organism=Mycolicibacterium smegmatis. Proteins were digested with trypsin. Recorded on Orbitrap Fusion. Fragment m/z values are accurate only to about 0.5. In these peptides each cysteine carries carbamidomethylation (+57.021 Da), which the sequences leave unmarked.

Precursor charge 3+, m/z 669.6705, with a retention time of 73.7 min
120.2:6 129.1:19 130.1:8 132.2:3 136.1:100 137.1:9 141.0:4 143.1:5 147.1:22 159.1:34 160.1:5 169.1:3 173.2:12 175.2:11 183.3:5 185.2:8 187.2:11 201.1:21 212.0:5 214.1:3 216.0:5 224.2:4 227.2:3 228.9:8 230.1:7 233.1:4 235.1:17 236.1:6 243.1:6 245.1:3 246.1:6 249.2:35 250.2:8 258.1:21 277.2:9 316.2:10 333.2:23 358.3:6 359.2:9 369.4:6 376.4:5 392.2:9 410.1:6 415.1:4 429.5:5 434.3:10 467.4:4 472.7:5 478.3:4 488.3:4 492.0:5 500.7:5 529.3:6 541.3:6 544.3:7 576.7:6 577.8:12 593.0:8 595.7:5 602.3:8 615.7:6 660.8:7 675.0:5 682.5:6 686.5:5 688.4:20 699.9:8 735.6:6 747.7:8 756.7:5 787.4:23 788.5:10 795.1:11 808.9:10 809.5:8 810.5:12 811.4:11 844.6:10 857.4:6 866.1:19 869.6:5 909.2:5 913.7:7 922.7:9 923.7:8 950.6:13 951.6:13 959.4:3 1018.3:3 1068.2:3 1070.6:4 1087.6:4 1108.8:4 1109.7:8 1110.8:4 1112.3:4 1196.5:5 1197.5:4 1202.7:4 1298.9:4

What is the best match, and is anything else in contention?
{"YLDFEHDGRVVELTWK": "firm"}

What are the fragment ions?
120.2 imm. F
129.1 y1-H2O+
136.1 imm. Y
147.1 y1+
159.1 imm. W
249.2 a2+
277.2 b2+
316.2 y2-NH3+
333.2 y2+
392.2 b3+
434.3 y3+
544.3 y9++
577.8 y14+++
787.4 b13++ or b6-H2O+
808.9 y13++
866.1 y14++
922.7 y15++
1087.6 y9+
1202.7 y10+

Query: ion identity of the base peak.
The m/z 136.1 peak is imm. Y, meaning the immonium ion of tyrosine.

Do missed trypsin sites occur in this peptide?
Yes, 1: after R9.

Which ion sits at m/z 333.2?
m/z 333.2 is assigned as y2+, that is, the last 2 residues (WK), charge 1+.